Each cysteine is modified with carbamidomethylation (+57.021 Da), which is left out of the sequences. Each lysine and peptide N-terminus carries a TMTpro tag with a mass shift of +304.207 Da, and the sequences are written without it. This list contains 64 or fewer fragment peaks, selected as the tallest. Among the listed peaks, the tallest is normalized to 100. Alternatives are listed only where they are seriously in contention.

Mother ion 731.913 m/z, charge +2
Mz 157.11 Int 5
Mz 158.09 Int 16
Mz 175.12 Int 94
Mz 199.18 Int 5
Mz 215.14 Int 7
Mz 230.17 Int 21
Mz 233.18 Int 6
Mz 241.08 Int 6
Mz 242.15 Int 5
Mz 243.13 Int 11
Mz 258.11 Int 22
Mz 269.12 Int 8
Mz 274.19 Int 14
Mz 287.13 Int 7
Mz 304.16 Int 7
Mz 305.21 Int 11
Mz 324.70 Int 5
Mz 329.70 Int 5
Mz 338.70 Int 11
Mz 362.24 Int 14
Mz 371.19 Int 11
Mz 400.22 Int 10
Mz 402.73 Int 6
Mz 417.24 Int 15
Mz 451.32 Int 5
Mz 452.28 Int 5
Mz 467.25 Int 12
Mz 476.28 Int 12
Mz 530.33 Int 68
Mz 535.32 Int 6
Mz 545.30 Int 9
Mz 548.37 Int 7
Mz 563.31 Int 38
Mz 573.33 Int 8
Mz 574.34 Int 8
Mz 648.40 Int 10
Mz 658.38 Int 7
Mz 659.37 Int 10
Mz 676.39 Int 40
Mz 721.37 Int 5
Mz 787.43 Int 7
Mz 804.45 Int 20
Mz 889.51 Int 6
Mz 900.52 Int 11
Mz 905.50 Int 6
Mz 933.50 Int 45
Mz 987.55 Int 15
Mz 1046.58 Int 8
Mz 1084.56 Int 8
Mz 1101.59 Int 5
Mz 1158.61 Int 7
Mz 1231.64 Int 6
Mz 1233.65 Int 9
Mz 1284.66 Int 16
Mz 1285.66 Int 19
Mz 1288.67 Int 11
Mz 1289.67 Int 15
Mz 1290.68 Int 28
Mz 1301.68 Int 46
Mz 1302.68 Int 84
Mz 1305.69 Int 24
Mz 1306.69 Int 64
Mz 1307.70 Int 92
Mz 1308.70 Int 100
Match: GNSLQEILER
Confidence: 99%
Chemical formula: C56[13C]7H108N16[15N]2O21 | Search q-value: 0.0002 | Protein match: Vigilin (Hdlbp, Q9Z1A6) | Protein positions: 315-324 | Organism: Rattus norvegicus | Precursor neutral mass: 1461.811 Da
Ions assigned:
Mz 157.11 Int 5 "y1-H2O+"
Mz 158.09 Int 16 "y1-NH3+"
Mz 175.12 Int 94 "y1+"
Mz 199.18 Int 5 "?"
Mz 215.14 Int 7 "?"
Mz 230.17 Int 21 "?"
Mz 233.18 Int 6 "?"
Mz 241.08 Int 6 "?"
Mz 242.15 Int 5 "?"
Mz 243.13 Int 11 "?"
Mz 258.11 Int 22 "?"
Mz 269.12 Int 8 "?"
Mz 274.19 Int 14 "?"
Mz 287.13 Int 7 "y2-NH3+"
Mz 304.16 Int 7 "y2+"
Mz 305.21 Int 11 "tag ion"
Mz 324.70 Int 5 "?"
Mz 329.70 Int 5 "?"
Mz 338.70 Int 11 "?"
Mz 362.24 Int 14 "b1+"
Mz 371.19 Int 11 "int(LQE)"
Mz 400.22 Int 10 "y3-NH3+"
Mz 402.73 Int 6 "?"
Mz 417.24 Int 15 "y3+"
Mz 451.32 Int 5 "?"
Mz 452.28 Int 5 "?"
Mz 467.25 Int 12 "?"
Mz 476.28 Int 12 "b2+"
Mz 530.33 Int 68 "y4+"
Mz 535.32 Int 6 "a3+"
Mz 545.30 Int 9 "b3-H2O+"
Mz 548.37 Int 7 "?"
Mz 563.31 Int 38 "b3+"
Mz 573.33 Int 8 "?"
Mz 574.34 Int 8 "?"
Mz 648.40 Int 10 "a4+"
Mz 658.38 Int 7 "b4-H2O+"
Mz 659.37 Int 10 "y5+"
Mz 676.39 Int 40 "b4+"
Mz 721.37 Int 5 "?"
Mz 787.43 Int 7 "y6+"
Mz 804.45 Int 20 "b5+"
Mz 889.51 Int 6 "?"
Mz 900.52 Int 11 "y7+"
Mz 905.50 Int 6 "a6+"
Mz 933.50 Int 45 "b6+"
Mz 987.55 Int 15 "y8+"
Mz 1046.58 Int 8 "b7+"
Mz 1084.56 Int 8 "y9-NH3+"
Mz 1101.59 Int 5 "y9+"
Mz 1158.61 Int 7 "?"
Mz 1231.64 Int 6 "?"
Mz 1233.65 Int 9 "?"
Mz 1284.66 Int 16 "?"
Mz 1285.66 Int 19 "?"
Mz 1288.67 Int 11 "?"
Mz 1289.67 Int 15 "?"
Mz 1290.68 Int 28 "?"
Mz 1301.68 Int 46 "?"
Mz 1302.68 Int 84 "?"
Mz 1305.69 Int 24 "?"
Mz 1306.69 Int 64 "?"
Mz 1307.70 Int 92 "?"
Mz 1308.70 Int 100 "?"

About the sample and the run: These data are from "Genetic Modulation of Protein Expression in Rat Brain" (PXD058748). The sample was sourced from Rattus norvegicus. Recorded for this sample: material: whole brain. Cleaved with trypsin. Acquisition details: instrument Orbitrap Fusion, fragmentation HCD.